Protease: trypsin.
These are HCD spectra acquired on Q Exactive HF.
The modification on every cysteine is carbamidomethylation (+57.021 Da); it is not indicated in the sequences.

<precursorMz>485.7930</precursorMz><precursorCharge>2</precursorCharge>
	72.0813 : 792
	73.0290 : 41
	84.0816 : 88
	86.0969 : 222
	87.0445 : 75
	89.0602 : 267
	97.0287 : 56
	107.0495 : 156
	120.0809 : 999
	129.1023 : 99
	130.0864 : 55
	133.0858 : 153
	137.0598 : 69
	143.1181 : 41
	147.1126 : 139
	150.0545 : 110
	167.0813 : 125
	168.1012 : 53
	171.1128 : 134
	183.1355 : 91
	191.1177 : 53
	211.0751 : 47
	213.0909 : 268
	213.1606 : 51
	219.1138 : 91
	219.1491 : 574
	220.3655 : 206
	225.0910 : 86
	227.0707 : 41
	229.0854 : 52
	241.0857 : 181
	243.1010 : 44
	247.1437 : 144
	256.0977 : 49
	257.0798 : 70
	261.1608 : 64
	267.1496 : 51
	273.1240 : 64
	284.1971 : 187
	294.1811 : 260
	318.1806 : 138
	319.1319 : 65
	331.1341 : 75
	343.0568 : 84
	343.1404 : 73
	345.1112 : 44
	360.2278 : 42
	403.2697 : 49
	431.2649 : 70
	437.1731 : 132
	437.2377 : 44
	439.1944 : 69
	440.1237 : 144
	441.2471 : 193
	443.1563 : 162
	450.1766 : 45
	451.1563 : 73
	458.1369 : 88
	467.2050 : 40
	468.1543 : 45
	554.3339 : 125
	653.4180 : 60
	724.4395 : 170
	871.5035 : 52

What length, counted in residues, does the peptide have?
8 amino acid residues.

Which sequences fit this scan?
1. VFAVLFFK (99%)

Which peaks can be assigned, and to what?
120.0809,F immonium
72.0813,V immonium
219.1491,a2
294.1811,y2
86.0969,L/I immonium
441.2471,y3
284.1971,int AVL
724.4395,y6
247.1437,b2
147.1126,y1
318.1806,b3
171.1128,int AV
554.3339,y4
129.1023,y1-H2O
219.1138,int FA
84.0816,K-NH3 immonium
431.2649,int FAVL
261.1608,int LF
130.0864,y1-NH3
191.1177,int FA-CO
871.5035,y7
213.1606,int VL
360.2278,int VLF
143.1181,int AV-CO

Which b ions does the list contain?
b2 and b3.

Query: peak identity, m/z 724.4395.
It is y6 at m/z 724.4395: the last 6 residues (AVLFFK), charge 1+.